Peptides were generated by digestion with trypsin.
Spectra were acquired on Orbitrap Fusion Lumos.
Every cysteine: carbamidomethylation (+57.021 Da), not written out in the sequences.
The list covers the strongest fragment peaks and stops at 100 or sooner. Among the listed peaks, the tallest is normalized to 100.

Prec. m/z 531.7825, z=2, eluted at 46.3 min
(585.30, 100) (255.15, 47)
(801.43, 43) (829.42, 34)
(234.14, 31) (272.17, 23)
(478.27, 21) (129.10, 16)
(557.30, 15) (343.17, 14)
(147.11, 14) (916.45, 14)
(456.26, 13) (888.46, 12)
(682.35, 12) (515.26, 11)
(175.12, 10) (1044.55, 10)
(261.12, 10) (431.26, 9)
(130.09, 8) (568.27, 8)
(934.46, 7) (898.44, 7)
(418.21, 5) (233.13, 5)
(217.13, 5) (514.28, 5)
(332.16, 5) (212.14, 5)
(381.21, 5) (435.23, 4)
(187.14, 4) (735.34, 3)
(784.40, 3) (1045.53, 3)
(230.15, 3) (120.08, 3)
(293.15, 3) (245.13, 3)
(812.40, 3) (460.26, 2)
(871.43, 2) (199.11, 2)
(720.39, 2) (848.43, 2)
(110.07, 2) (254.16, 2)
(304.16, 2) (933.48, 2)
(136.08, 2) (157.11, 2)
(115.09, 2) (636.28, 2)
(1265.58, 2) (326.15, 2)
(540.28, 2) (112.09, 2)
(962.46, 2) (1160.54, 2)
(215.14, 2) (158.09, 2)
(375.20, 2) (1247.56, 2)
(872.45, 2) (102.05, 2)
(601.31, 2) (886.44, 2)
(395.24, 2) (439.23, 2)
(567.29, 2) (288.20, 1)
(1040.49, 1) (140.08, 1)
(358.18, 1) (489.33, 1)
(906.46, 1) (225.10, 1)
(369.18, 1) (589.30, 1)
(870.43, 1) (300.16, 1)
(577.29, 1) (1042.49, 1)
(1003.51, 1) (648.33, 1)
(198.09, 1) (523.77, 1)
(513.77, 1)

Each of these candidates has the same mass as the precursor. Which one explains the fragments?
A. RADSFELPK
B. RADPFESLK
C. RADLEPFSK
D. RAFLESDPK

C, RADLEPFSK. Ion matches (b and y): 6 for A, 6 for B, 13 for C and 4 for D.

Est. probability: 99%
Ion assignments:
mz,ion
147.11,y1+
234.14,y2+
381.21,y3+
478.27,y4+
720.39,y6+
906.46,y8+
343.17,b3+
456.26,b4+
585.30,b5+
293.15,b5++
682.35,b6+
829.42,b7+
916.45,b8+
129.10,y1-H2O+
130.09,y1-NH3+
460.26,y4-H2O+
589.30,y5-H2O+
326.15,b3-NH3+
439.23,b4-NH3+
567.29,b5-H2O+
568.27,b5-NH3+
812.40,b7-NH3+
898.44,b8-H2O+
557.30,a5+
801.43,a7+
888.46,a8+
217.13,int PF-CO
245.13,int PF
300.16,int ADL
332.16,int PFS
112.09,immonium R-NH3
120.08,immonium F